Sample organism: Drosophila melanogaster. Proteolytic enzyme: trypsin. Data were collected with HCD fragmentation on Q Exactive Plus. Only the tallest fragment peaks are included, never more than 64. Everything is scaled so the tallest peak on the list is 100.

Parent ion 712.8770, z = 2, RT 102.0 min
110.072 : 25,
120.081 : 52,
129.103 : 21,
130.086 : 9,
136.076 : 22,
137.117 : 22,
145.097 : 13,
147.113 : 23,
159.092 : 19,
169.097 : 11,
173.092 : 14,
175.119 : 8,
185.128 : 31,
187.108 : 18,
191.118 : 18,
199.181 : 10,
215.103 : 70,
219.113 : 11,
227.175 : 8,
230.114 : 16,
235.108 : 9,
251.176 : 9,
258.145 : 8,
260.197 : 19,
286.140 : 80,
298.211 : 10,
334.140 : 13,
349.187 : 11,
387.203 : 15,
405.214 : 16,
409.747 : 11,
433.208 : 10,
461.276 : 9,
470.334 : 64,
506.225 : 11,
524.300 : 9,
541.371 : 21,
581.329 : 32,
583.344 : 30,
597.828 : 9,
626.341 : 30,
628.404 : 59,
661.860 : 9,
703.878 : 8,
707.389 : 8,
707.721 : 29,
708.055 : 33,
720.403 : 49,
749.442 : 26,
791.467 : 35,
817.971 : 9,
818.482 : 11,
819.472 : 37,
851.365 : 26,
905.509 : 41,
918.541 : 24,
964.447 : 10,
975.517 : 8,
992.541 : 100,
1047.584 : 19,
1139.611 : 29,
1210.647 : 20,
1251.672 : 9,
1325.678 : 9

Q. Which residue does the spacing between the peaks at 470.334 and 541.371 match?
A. Delta = 71.037; match: alanine (A) (residue mass 71.037).

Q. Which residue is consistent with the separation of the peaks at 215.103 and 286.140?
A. The gap is 71.037, which matches alanine (A), residue mass 71.037.

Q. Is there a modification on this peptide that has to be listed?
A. No, nothing to report.

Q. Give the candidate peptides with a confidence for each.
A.
* VDAFSNYSAPILK: 99%

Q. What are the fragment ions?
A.
- immonium F, 120.081
- y(1)-H2O, 129.103
- y(1)-NH3, 130.086
- immonium Y, 136.076
- y(1), 147.113
- int(AP), 169.097
- a(2), 187.108
- int(AF-CO), 191.118
- int(IL-CO), 199.181
- b(2), 215.103
- int(AF), 219.113
- int(IL), 227.175
- int(FS), 235.108
- a(3), 258.145
- y(2), 260.197
- b(3), 286.140
- int(DAF), 334.140
- a(4), 405.214
- b(4), 433.208
- y(4), 470.334
- y(5), 541.371
- y(6), 628.404
- y(7), 791.467
- y(8), 905.509
- y(9)-NH3, 975.517
- y(9), 992.541
- y(10), 1139.611
- y(11), 1210.647
- y(12), 1325.678

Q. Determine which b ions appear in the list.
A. b2, b3 and b4.

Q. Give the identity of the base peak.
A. The peak at m/z 992.541 is assigned to y(9), which represents the last 9 residues (SNYSAPILK), charge 1+.

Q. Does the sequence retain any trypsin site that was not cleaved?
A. No, none.